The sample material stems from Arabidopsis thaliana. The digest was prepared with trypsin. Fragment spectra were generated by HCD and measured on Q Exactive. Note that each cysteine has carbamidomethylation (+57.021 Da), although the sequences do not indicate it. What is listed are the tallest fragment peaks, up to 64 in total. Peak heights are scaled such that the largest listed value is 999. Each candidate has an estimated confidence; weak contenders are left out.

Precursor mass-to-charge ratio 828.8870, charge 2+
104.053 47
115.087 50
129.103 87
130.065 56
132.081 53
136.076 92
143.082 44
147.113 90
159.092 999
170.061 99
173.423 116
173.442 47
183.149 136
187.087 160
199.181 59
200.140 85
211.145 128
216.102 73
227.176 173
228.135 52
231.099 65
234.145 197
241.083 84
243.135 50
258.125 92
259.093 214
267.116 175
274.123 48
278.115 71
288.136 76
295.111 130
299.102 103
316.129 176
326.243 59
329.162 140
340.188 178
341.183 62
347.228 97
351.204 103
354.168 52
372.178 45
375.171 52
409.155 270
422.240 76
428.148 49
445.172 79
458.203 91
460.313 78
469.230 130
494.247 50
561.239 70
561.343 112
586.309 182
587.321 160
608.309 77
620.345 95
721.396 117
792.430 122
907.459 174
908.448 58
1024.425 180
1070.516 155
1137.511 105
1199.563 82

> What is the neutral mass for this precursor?
1655.759 Da = 2 × (m/z − 1.00728).

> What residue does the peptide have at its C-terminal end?
Lysine, written K.

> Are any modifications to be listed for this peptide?
No, there is none to report.

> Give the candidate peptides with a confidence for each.
AAWEEYDATCLISK (99%)

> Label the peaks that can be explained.
- y1, 147.113
- y2, 234.145
- y3, 347.228
- y4, 460.313
- y5, 620.345
- y6, 721.396
- y7, 792.430
- y8, 907.459
- y9, 1070.516
- y10, 1199.563
- b2, 143.082
- b3, 329.162
- b4, 458.203
- y1-H2O, 129.103
- a2, 115.087
- internal-TCL, 375.171
- internal-WEE, 445.172
- imm(Y), 136.076
- imm(W), 159.092

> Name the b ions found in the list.
b2, b3 and b4.

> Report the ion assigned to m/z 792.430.
It is y7 at m/z 792.430: the last 7 residues (ATCLISK), charge 1+.